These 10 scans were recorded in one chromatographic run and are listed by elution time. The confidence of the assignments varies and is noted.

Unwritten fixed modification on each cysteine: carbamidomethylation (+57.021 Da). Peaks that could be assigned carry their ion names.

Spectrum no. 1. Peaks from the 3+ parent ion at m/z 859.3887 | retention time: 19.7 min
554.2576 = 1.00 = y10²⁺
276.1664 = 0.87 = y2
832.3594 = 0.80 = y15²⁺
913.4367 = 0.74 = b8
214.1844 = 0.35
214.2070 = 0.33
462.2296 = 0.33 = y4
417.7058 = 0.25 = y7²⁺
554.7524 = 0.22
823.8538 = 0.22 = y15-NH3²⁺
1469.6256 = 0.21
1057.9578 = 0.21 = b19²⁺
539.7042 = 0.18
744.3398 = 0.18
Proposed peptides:
  TETNRPVDQPSEDSADRTN(+0.98)GETR - low, 60%
Observed mass: 2575.144 Da

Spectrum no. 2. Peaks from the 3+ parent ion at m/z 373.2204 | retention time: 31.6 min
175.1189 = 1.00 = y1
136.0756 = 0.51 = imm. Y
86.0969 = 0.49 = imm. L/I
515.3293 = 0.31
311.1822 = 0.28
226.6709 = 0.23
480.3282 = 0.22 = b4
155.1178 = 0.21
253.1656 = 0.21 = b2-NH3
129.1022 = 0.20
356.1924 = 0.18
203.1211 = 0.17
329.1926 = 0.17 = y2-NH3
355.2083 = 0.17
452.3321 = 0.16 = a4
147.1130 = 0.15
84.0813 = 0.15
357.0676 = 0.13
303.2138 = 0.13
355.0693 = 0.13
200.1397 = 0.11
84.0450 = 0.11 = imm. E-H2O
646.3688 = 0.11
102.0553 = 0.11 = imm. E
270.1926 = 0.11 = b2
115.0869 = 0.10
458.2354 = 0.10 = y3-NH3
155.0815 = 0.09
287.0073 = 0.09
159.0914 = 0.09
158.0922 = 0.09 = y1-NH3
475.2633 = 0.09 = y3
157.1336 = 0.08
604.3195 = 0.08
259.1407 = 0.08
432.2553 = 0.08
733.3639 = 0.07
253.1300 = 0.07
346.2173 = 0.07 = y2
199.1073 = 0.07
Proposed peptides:
  LRPLYEK(+43.01)R - fairly high, 90%
Mods: carbamylation on K7 | Chemical formula: C50H84N16O13 | Matched intensity: 49% | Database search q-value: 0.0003 | Protein's organism: Dreissena polymorpha | Observed mass: 1116.639 Da

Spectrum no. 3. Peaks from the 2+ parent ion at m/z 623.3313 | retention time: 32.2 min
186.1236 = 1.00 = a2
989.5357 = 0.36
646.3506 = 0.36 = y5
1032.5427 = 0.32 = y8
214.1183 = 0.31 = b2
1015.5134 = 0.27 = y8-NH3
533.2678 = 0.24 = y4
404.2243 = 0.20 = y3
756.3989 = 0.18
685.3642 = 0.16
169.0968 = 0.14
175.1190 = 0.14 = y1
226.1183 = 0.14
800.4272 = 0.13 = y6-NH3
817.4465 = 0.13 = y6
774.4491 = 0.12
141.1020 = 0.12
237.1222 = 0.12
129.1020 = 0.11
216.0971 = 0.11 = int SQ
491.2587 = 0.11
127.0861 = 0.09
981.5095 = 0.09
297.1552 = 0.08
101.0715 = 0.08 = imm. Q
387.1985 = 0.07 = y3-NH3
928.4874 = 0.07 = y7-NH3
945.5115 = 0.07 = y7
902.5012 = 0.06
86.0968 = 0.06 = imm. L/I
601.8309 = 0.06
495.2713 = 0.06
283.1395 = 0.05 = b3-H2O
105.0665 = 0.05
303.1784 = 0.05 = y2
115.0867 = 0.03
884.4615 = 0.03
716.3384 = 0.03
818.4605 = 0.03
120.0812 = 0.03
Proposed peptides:
  NVSQK(+43.01)LETQR - fairly high, 90%
Mods: carbamylation on K5 | Chemical formula: C50H88N18O19 | Matched intensity: 62% | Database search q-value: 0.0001 | Protein's organism: Dreissena polymorpha | Observed mass: 1244.648 Da

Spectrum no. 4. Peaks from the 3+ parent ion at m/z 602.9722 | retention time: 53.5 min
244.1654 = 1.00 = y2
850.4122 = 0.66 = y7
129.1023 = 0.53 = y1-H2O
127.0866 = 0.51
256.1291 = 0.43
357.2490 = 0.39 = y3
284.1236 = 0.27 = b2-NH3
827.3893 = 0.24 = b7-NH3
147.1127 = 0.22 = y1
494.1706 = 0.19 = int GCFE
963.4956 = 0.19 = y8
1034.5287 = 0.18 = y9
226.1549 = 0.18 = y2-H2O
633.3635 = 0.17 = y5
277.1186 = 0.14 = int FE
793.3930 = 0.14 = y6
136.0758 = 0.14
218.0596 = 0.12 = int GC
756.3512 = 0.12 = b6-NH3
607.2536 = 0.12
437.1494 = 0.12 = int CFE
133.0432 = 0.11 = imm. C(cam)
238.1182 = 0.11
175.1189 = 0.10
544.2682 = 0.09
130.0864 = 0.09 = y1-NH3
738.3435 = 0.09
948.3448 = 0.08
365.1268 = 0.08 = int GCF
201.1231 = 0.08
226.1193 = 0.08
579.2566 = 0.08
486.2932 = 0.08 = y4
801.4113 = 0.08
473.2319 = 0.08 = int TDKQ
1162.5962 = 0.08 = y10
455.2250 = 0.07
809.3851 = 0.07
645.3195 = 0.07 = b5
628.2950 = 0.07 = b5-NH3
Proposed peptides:
  (+43.01)-KETDKQALGCFELPK - low, 40%
  KETDK(+43.01)QALGCFELPK - very low, 25%
  K(+43.01)ETDKQALGCFELPK - very low, 20%
Protein's organism: Dreissena polymorpha | Observed mass: 1805.895 Da

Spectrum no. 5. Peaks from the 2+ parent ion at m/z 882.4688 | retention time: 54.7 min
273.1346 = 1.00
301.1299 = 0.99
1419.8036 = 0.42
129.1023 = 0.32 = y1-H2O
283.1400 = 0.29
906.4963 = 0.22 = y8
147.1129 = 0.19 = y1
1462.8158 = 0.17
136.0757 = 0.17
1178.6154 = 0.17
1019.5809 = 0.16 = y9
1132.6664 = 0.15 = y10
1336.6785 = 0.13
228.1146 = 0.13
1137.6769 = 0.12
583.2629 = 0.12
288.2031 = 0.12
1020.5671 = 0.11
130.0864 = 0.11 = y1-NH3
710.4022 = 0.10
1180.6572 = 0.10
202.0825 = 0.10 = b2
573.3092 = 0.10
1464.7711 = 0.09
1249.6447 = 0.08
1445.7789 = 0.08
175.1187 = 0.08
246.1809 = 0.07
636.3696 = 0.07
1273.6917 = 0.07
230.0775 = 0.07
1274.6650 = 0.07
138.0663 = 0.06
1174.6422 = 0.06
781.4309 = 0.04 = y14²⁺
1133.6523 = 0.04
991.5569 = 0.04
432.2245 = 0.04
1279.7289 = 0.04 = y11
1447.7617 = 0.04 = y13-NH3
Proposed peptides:
  SNPANFLLSTNDKTIK at M+1 - fairly high, 90%
Mods: none | Chemical formula: C77H127N21O26 | Matched intensity: 21% | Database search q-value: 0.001 | Protein's organism: Dreissena polymorpha | Observed mass: 1762.923 Da (M+1 peak)

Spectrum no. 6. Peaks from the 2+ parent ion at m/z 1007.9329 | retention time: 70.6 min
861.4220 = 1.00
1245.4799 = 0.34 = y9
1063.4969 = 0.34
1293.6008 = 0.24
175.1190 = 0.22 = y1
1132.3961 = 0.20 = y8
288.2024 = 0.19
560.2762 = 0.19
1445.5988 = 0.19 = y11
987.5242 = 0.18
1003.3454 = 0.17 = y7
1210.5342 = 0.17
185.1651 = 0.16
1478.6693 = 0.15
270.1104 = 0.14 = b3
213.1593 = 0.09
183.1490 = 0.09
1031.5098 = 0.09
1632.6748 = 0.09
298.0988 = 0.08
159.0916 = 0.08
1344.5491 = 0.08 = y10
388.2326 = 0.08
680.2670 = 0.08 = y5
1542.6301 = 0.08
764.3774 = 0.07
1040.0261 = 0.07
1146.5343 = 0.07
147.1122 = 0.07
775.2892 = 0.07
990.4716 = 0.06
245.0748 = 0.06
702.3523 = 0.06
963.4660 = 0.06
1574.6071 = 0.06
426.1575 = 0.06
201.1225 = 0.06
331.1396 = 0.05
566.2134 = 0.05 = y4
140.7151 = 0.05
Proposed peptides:
  DGPLGETVLECYNCACR at M+1 - high, 99%
Mods: only the fixed ones | Chemical formula: C81H128N24O30S3 | Matched intensity: 26% | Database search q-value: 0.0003 | Protein's organism: Dreissena polymorpha | Observed mass: 2013.851 Da (M+1 peak)

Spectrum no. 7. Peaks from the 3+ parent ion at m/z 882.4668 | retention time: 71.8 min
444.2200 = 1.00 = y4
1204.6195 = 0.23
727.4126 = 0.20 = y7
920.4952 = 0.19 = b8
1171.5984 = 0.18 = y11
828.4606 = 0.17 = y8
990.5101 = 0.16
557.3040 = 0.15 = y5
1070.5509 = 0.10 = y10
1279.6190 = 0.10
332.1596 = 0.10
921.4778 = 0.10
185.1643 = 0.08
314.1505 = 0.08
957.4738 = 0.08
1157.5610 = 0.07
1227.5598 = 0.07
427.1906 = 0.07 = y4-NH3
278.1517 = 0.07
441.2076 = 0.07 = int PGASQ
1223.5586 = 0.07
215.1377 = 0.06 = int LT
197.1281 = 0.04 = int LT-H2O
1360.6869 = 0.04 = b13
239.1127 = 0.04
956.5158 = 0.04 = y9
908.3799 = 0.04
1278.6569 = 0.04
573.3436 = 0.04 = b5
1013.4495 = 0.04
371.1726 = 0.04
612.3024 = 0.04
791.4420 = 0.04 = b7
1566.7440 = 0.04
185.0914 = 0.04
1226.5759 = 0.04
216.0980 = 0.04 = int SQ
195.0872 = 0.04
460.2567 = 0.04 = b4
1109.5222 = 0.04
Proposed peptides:
  KMTVIFAEPGASQLTNQTGLIPGDR at M+1 - high, 99%
Mods: none | Chemical formula: C115H190N32O37S | Matched intensity: 60% | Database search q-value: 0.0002 | Protein's organism: Dreissena polymorpha | Observed mass: 2644.379 Da (M+1 peak)

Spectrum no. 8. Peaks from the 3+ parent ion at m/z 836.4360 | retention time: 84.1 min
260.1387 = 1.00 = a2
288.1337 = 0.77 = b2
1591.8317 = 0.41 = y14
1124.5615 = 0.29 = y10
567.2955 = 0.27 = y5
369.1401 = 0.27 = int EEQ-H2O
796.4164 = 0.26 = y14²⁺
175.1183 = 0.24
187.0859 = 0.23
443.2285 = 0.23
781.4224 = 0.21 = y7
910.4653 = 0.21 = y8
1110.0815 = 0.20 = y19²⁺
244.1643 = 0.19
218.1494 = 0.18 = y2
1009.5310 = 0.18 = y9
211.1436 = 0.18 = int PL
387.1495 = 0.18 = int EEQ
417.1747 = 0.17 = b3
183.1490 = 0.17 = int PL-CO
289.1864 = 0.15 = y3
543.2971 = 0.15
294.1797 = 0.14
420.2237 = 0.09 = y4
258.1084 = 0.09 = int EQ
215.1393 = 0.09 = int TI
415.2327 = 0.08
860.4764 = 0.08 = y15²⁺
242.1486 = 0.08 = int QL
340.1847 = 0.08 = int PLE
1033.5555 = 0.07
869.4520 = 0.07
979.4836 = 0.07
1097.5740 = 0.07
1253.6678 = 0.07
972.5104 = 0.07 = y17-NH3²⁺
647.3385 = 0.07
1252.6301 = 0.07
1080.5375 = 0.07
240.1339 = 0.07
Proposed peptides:
  TWEEQLKPLEKDVETIFMAAK at M+1 - high, 99%
Mods: none | Chemical formula: C114H180N26O35S | Matched intensity: 75% | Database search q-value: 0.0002 | Protein's organism: Dreissena polymorpha | Observed mass: 2506.286 Da (M+1 peak)

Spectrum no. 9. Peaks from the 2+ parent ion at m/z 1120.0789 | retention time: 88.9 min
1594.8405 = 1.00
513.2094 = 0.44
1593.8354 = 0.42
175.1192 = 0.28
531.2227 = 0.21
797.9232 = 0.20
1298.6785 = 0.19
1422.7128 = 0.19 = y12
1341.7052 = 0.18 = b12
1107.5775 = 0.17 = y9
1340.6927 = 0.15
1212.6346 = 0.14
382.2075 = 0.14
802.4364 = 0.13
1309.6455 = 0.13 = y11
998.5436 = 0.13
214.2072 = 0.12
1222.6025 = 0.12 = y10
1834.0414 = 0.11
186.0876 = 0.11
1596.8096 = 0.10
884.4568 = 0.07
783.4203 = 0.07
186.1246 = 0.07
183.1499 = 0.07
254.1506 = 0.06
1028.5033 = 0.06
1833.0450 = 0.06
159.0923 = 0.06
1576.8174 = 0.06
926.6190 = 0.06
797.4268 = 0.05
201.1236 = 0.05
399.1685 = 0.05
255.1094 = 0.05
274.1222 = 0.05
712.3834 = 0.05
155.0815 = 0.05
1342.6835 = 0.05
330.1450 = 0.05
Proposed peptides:
  FPELESLISDPLQYVCTVK at M+1 - medium, 80%
Observed mass: 2238.143 Da (M+1 peak)

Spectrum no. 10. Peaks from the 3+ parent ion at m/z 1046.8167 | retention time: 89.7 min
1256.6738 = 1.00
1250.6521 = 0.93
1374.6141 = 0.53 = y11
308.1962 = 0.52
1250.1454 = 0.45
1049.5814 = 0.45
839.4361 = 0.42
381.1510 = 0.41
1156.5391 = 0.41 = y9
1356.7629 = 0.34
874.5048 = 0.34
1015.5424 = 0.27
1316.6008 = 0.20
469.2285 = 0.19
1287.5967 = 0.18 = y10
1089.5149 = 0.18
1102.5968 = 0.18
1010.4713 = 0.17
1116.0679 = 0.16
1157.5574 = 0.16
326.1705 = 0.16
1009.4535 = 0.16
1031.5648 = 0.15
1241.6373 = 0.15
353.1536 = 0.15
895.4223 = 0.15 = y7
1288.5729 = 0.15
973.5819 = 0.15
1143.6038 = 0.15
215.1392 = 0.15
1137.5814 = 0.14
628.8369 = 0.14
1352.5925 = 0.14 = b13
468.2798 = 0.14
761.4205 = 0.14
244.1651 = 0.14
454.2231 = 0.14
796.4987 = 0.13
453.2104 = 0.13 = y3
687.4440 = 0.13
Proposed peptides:
  GMGTVTFETPMEAVQAISMFNNQSLYDR at M+1 - fairly high, 85%
  GMGTVTFETPMEAVQ(+0.98)AISMFNNQSLYDR - very low, 5%
Mods: none | Chemical formula: C135H209N35O45S3 | Matched intensity: 15% | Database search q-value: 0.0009 | Protein's organism: Dreissena polymorpha | Observed mass: 3137.428 Da (M+1 peak)

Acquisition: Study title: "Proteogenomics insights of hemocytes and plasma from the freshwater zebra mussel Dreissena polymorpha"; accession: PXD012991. This sample is of Dreissena polymorpha origin. The protein sample was treated with trypsin for digestion. The mass spectrometer was Q Exactive.